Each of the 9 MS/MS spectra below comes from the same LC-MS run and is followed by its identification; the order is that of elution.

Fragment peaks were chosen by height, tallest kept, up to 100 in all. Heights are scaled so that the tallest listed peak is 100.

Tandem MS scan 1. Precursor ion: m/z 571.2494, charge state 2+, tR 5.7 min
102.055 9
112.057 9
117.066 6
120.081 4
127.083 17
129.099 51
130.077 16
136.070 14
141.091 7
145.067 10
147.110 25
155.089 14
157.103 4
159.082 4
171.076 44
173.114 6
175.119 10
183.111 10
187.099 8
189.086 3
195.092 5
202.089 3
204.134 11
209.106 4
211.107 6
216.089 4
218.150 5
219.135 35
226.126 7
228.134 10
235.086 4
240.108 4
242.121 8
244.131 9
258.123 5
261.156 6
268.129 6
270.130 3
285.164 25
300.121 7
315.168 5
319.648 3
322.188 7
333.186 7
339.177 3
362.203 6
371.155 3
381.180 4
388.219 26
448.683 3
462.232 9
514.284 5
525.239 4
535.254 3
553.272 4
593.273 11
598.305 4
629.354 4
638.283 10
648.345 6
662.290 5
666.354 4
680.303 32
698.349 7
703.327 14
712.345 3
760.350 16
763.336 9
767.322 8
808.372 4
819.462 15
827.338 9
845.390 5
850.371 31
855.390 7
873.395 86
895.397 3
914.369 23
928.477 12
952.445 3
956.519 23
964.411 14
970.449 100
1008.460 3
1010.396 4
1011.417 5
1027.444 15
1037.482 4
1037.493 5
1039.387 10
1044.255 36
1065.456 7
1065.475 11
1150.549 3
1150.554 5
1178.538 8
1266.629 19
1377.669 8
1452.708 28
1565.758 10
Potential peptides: {"INSM[Oxidation]SMEASR": "strong"}
Molecular formula: C43H76N14O18S2
Explained intensity: 17%
Order taken from the database: I1-N2, A8-S9
Assigned peaks:
102.055 → Imm-E
175.119 → y1
211.107 → b2-NH3
228.134 → b2
315.168 → b3
333.186 → y3
448.683 → y8-H2O++
462.232 → y4
593.273 → y5
662.290 → y6-H2O
680.303 → y6
763.336 → y7-CH4SO
827.338 → y7
850.371 → y8-CH4SO
914.369 → y8
964.411 → y9-CH4SO
1010.396 → y9-H2O

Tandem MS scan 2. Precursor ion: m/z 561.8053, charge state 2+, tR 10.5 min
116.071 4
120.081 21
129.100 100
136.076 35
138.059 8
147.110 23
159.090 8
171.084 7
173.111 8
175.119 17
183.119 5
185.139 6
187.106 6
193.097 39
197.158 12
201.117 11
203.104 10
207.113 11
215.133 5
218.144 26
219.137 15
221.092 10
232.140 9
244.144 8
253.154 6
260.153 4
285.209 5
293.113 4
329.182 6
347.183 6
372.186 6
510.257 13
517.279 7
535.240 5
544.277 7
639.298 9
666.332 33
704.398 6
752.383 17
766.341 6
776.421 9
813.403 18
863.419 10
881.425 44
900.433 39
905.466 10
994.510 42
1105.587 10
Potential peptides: {"KLELEYEAK": "very strong"}
Molecular formula: C51H83N11O17
Explained intensity: 27%
Order taken from the database: A8-K9
Assigned peaks:
136.076 → Imm-Y
329.182 → y3-H2O
510.257 → y4
535.240 → ELEY internal
639.298 → y5
752.383 → y6
776.421 → b6
863.419 → y7-H2O
881.425 → y7
905.466 → b7
994.510 → y8

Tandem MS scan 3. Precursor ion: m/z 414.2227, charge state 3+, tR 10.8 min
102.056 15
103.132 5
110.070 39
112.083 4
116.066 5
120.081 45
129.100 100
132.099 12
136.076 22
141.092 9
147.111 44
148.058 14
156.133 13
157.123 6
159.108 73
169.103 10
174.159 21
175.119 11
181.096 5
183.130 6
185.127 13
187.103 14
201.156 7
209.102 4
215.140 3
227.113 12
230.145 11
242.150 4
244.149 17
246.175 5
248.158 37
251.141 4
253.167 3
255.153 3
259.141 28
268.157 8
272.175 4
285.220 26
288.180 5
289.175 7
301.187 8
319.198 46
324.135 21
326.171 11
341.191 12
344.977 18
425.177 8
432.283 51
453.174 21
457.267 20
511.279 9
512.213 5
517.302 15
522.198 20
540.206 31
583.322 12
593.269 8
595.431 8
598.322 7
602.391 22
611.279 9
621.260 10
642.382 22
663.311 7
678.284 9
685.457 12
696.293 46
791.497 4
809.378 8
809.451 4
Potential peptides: {"DAHESVGIIATK": "very strong"}
Molecular formula: C53H89N15O19
Explained intensity: 38%
Order taken from the database: D1-H3
Assigned peaks:
102.056 → Imm-E
110.070 → Imm-H
147.111 → y1
248.158 → y2
301.187 → y3-H2O
319.198 → y3
324.135 → b3
425.177 → a4
432.283 → y4
453.174 → b4
512.213 → a5
522.198 → b5-H2O
540.206 → b5
602.391 → y6
621.260 → b6-H2O
678.284 → b7-H2O
696.293 → b7
809.378 → b8

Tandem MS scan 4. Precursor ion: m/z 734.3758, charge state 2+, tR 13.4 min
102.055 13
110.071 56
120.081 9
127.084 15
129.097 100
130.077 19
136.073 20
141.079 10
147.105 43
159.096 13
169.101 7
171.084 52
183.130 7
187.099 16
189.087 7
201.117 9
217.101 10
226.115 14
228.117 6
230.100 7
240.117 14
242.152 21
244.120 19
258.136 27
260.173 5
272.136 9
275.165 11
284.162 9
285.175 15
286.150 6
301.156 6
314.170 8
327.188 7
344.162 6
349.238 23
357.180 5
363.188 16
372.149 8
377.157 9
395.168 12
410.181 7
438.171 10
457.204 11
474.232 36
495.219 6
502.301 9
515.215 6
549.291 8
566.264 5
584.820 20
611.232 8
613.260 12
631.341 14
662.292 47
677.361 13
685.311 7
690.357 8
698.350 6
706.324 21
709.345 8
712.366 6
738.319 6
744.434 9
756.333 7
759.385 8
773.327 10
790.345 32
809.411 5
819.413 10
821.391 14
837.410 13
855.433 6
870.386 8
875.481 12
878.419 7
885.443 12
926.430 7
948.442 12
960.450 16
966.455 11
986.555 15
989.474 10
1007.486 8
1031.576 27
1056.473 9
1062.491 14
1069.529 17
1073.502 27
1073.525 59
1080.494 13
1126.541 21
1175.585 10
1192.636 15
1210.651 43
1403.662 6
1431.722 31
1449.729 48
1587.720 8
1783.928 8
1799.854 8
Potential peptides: {"EQHSELIENLQK": "very strong"}
Molecular formula: C62H102N18O23
Explained intensity: 20%
Order taken from the database: E1-Q2, L10-K12
Assigned peaks:
102.055 → a1
110.071 → Imm-H
377.157 → b3-H2O
395.168 → b3
502.301 → y4
611.232 → b5
631.341 → y5
706.324 → b6-H2O
744.434 → y6
809.411 → a7
819.413 → b7-H2O
837.410 → b7
948.442 → b8-H2O
966.455 → b8
986.555 → y8
1062.491 → b9-H2O
1080.494 → b9
1175.585 → b10-H2O
1192.636 → y10-H2O
1210.651 → y10

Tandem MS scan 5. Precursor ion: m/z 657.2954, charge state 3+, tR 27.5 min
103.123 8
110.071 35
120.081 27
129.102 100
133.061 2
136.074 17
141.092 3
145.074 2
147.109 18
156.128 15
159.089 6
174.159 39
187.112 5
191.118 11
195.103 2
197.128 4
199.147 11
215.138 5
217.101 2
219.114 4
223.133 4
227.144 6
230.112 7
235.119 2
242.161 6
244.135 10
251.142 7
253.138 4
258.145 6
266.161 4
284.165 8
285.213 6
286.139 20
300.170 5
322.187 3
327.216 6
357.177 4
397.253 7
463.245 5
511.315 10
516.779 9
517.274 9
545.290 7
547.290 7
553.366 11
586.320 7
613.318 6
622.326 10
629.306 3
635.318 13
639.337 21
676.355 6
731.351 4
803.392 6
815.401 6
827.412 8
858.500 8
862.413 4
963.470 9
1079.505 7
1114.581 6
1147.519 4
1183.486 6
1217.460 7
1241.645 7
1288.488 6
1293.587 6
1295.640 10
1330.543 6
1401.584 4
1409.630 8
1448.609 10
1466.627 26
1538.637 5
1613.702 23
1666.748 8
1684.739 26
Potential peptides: {"DGIAFGSNEDHWEDLHK": "strong"}
Molecular formula: C86H120N24O30
Explained intensity: 41%
Order taken from the database: D1-I3, S7-E9, D10-H11, W12-D14, L15-K17
Assigned peaks:
110.071 → Imm-H
120.081 → Imm-F
129.102 → y1-H2O
258.145 → a3
266.161 → y2-H2O
286.139 → b3
357.177 → b4
397.253 → y3
827.412 → y6
1079.505 → y8
1409.630 → y11
1448.609 → y12-H2O
1466.627 → y12
1613.702 → y13
1666.748 → y14-H2O
1684.739 → y14

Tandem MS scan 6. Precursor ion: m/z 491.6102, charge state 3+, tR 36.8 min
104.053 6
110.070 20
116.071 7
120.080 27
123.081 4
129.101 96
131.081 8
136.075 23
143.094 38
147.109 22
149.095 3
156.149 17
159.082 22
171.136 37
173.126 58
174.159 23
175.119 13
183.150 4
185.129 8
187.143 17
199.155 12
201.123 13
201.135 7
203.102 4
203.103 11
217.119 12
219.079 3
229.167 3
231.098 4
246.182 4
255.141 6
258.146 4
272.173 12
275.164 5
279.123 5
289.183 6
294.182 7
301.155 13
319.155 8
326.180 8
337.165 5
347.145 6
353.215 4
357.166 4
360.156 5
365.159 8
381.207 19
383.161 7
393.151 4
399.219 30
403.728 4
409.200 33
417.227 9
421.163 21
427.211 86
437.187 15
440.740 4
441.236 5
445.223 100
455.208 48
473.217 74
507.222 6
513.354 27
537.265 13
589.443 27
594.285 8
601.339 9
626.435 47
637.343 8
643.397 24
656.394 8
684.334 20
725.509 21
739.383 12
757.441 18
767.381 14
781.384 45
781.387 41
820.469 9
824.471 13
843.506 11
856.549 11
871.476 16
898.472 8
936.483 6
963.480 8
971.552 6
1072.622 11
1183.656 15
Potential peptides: {"TGLETDMVILKPR": "strong"}
Molecular formula: C64H113N17O20S
Explained intensity: 12%
Order taken from the database: T1-E4, T5-D6, L10-K11
Assigned peaks:
104.053 → Imm-M
131.081 → a2
175.119 → y1
272.173 → y2
513.354 → y4
601.339 → b11++
626.435 → y5
725.509 → y6
856.549 → y7
1072.622 → y9
1183.656 → b11-H2O

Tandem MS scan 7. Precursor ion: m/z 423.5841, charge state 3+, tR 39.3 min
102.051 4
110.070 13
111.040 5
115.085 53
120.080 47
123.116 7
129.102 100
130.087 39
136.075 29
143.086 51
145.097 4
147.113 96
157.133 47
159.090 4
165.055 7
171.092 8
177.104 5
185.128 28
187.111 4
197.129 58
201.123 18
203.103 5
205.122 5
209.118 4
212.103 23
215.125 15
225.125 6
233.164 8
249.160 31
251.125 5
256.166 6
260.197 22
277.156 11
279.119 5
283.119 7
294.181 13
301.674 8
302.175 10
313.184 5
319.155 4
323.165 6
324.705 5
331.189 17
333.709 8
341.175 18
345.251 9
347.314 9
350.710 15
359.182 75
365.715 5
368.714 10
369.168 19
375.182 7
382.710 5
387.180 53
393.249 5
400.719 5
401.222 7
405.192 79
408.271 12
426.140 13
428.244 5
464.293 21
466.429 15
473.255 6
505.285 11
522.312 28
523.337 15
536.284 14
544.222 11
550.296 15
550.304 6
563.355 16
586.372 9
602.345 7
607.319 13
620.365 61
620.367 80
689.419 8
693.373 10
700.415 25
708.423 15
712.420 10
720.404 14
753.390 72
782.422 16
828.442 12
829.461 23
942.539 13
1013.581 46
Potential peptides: {"AAIALEHVGIFK": "very strong"}
Molecular formula: C60H97N15O15
Explained intensity: 30%
Order taken from the database: A1-I3, G9-I10
Assigned peaks:
110.070 → Imm-H
115.085 → a2
120.080 → Imm-F
129.102 → y1-H2O
130.087 → y1-NH3
147.113 → y1
256.166 → b3
277.156 → y2-NH3
294.181 → y2
350.710 → y6++
464.293 → y4
563.355 → y5
700.415 → y6
829.461 → y7
942.539 → y8
1013.581 → y9

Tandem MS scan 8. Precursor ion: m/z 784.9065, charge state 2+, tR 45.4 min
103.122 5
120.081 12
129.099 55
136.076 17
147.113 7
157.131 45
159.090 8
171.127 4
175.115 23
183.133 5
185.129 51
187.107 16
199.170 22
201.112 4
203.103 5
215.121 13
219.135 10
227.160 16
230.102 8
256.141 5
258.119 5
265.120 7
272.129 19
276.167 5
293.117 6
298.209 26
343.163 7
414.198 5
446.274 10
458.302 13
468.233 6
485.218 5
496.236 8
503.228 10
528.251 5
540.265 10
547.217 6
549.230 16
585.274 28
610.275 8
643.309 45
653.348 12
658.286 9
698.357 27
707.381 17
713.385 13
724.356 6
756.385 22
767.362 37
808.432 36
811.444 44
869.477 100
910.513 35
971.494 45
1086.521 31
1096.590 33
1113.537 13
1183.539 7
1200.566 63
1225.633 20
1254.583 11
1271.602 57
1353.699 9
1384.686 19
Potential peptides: {"AILANDYTNFGLTR": "very strong"}
Molecular formula: C70H109N19O22
Explained intensity: 35%
Order taken from the database: A1-I2, N9-F10, G11-L12, T13-R14
Assigned peaks:
120.081 → Imm-F
136.076 → Imm-Y
157.131 → a2
185.129 → b2
276.167 → y2
414.198 → LAND internal
446.274 → y4
707.381 → y6
808.432 → y7
971.494 → y8
1086.521 → y9
1183.539 → y10-NH3
1200.566 → y10
1254.583 → y11-NH3
1271.602 → y11
1384.686 → y12

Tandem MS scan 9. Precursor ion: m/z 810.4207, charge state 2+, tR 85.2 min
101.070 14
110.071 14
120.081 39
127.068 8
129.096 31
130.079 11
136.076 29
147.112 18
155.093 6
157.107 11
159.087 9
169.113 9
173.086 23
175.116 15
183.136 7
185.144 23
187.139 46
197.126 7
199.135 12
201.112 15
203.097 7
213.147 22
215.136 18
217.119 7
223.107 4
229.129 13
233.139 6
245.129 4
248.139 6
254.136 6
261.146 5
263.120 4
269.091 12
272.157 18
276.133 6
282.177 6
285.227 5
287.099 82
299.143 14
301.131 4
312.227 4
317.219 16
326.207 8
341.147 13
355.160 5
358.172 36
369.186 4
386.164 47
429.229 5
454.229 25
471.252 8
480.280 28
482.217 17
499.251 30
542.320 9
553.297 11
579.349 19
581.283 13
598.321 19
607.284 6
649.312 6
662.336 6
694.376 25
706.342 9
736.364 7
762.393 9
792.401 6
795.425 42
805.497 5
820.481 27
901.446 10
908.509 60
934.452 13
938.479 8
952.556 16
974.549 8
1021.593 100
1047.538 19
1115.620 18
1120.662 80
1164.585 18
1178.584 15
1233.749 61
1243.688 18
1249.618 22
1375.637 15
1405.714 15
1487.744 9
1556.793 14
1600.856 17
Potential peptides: {"TIGVAMLDIVEEMAK": "strong"}
Molecular formula: C70H122N16O23S2
Explained intensity: 11%
Order taken from the database: T1-I2, D8-I9, E11-A14
Assigned peaks:
147.112 → y1
197.126 → b2-H2O
215.136 → b2
272.157 → b3
581.283 → y10-NH3++
607.284 → y5
706.342 → y6
934.452 → y8
1047.538 → y9
1178.584 → y10
1249.618 → y11
1405.714 → y13
Looks chimeric with: DGNVLVILTDVYGIK, 2+, precursor 809.96. Ions: b3 287.099, y3 317.219, b4 386.164, y4 480.280, b5 499.251, y5 579.349, b6 598.321, y6 694.376, y7 795.425, y8 908.509, y9 1021.593, y10 1120.662, y11 1233.749

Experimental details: Proteins were subjected to digestion with trypsin.